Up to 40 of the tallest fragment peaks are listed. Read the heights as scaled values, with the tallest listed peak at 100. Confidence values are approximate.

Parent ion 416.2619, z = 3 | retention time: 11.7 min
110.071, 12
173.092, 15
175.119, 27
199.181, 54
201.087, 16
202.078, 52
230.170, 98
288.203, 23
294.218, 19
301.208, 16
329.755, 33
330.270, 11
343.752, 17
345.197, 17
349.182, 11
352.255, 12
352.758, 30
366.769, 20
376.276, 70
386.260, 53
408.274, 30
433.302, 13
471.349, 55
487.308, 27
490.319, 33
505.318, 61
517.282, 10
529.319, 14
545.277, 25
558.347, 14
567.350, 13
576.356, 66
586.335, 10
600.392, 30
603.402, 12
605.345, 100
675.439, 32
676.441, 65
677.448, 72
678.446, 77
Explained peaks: 230.170: intact tag; 376.276: y1; 471.349: b2; 487.308: y2-H2O; 505.318: y2; 558.347: y3-H2O; 567.350: y6(2+); 576.356: y3; 600.392: b3
Top candidate: LK[+229.1629]EAAEK[+229.1629]
Certainty: 99%
Modified residues: a TMT 6/10/11-plex tag on K2 and a TMT 6/10/11-plex tag on K7; Chemical formula: C50[13C]8H101N11[15N]2O16; Calculated mass: 1245.7698 Da; Intensity explained: 32%; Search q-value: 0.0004; Precursor neutral mass: 1245.764 Da; Order not shown by the fragments: none

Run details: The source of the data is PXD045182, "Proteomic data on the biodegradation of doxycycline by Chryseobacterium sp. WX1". Sample origin: Chryseobacterium sp. P567. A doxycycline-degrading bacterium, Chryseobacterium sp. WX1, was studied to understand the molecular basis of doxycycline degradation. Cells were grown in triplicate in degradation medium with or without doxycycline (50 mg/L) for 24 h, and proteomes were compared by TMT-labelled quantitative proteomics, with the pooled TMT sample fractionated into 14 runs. Sample conditions: strain: WX1; material: cells; time: 24 h; medium: doxycycline degradation medium. Enzymatic digestion was performed using trypsin. Acquisition: HCD on Orbitrap Exploris 480.